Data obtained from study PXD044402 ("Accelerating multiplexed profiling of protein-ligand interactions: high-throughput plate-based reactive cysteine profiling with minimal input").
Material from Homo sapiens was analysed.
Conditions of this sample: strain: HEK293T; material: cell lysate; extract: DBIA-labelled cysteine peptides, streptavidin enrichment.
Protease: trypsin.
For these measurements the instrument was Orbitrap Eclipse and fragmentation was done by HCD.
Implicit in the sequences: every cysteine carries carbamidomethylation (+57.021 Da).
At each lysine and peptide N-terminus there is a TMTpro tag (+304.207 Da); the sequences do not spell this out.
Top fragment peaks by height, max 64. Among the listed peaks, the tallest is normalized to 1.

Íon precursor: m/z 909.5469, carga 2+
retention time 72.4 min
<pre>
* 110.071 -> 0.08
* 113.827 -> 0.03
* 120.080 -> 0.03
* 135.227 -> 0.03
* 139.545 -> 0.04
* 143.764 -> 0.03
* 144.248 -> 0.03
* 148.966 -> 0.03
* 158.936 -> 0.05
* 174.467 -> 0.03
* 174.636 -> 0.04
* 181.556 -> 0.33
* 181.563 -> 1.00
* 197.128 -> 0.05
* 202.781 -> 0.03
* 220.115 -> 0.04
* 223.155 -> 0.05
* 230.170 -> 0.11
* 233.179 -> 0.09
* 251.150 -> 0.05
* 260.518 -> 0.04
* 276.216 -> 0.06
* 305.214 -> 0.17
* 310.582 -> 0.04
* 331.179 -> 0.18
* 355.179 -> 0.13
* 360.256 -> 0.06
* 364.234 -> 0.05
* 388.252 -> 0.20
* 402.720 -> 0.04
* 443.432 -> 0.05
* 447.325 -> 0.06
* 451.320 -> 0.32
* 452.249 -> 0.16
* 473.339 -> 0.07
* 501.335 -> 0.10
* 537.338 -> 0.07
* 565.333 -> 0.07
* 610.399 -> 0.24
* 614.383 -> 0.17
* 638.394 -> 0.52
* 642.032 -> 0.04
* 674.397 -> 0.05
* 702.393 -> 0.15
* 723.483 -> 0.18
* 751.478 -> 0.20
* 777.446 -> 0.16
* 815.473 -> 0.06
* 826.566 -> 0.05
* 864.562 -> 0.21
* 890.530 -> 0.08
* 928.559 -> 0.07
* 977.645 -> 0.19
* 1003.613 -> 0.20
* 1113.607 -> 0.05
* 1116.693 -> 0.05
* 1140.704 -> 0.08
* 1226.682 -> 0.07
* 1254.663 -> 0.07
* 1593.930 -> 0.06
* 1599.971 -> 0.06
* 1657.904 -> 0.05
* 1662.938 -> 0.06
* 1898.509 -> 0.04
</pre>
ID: M(+15.99)IHILLYYK
Confidence: firm
Modifications: oxidation on M1
Molecular formula: C75[13C]14H142N14[15N]4O19S
Share of listed intensity explained: 44%
Cleavages seen: 8 of 8
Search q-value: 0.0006
Species: Homo sapiens
Observed mass: 1817.079 Da
Residues whose order the peaks leave open: none
Fragment matches:
| m/z | ion |
|---|---|
| 110.071 | Imm-H |
| 305.214 | intact tag |
| 364.234 | internal-IHI |
| 451.320 | y1 |
| 452.249 | b1 |
| 501.335 | b2-CH4SO |
| 537.338 | a2 |
| 565.333 | b2 |
| 614.383 | y2 |
| 638.394 | b3-CH4SO |
| 674.397 | a3 |
| 702.393 | b3 |
| 751.478 | b4-CH4SO |
| 777.446 | y3 |
| 815.473 | b4 |
| 864.562 | b5-CH4SO |
| 890.530 | y4 |
| 928.559 | b5 |
| 977.645 | b6-CH4SO |
| 1003.613 | y5 |
| 1116.693 | y6 |
| 1140.704 | b7-CH4SO |